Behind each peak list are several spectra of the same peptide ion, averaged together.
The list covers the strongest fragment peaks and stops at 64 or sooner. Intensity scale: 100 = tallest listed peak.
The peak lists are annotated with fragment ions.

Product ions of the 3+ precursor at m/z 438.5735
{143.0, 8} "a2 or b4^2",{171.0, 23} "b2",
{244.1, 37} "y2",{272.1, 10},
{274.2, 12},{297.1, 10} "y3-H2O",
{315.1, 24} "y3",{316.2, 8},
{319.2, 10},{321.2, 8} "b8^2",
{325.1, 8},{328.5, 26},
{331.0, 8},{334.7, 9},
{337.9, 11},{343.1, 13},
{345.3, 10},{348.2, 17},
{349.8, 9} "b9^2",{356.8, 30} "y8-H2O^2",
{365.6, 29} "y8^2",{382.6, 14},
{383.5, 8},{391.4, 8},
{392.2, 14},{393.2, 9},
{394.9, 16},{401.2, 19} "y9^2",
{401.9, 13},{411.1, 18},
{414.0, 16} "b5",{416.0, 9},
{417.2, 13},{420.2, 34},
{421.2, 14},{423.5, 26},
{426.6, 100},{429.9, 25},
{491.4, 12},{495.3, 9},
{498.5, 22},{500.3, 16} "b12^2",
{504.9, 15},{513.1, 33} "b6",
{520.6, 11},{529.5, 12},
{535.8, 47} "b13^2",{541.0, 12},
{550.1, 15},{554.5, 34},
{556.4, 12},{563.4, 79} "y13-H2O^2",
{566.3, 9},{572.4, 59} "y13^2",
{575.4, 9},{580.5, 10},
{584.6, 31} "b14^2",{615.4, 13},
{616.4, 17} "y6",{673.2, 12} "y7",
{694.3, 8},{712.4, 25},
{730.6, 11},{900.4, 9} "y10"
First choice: AVGGEVAGGSTLAPK
Match confidence: 0.99
Modifications: none; Explained intensity: 42%; Backbone bonds with an ion: 9 of 14

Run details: Biological source: Schizosaccharomyces pombe. The technique used to fragment the peptides was CID. The fragment scans are low resolution (about ±0.5 m/z).